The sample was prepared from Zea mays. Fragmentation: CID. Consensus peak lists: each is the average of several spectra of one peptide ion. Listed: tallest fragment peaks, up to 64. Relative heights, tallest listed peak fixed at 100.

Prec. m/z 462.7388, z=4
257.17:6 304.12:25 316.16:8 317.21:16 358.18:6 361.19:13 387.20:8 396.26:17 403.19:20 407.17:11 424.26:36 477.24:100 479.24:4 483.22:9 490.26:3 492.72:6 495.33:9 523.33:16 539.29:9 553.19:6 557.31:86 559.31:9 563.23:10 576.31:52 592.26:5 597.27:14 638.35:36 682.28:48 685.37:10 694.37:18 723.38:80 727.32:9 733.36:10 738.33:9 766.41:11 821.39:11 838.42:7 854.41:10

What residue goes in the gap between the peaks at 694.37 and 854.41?
It works out to 160.04, which fits cysteine (C) with carbamidomethylation (residue mass 160.03).

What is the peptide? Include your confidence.
VRPAVDQVEC[+57.0215]HPVWR
Confidence in the match: 99%
Alternatives: n/a

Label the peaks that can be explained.
ion	m/z
y2	361.19
y4	557.31
y5	694.37
y6	854.41
b4	424.26
b5	523.33
b6	638.35
b7	766.41
y7-H2O^2	483.22
y9-NH3^2	597.27
a4	396.26
a5	495.33

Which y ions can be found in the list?
y2, y4, y5 and y6.

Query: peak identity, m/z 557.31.
m/z 557.31 represents y4, namely the last 4 residues (PVWR), charge 1+.

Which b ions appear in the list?
b4, b5, b6 and b7.